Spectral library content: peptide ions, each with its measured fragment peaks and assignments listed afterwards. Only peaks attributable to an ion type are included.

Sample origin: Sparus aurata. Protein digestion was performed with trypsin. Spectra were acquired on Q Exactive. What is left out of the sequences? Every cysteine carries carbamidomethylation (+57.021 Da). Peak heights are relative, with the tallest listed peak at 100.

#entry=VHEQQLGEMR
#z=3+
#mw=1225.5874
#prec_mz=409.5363
> 86.097 -> I=100 = imm. L/I
> 101.071 -> I=17 = imm. Q
> 102.055 -> I=12 = imm. E
> 104.053 -> I=10 = imm. M
> 110.071 -> I=18 = imm. H
> 112.087 -> I=7 = imm. R-NH3
> 158.092 -> I=10 = y1-NH3
> 159.076 -> I=5 = int(GE-CO)
> 175.118 -> I=32 = y1
> 187.070 -> I=6 = int(GE)
> 237.133 -> I=30 = b2
> 238.615 -> I=7 = b4-H2O^2
> 247.620 -> I=9 = b4^2
> 289.131 -> I=12 = y2-NH3
> 303.136 -> I=6 = b5-NH3^2
> 306.158 -> I=49 = y2
> 366.175 -> I=19 = b3
> 435.199 -> I=10 = y3
> 492.221 -> I=92 = y4
> 494.234 -> I=20 = b4
> 605.263 -> I=5 = b5-NH3
> 605.304 -> I=13 = y5
> 622.291 -> I=18 = b5
END
How sure: secure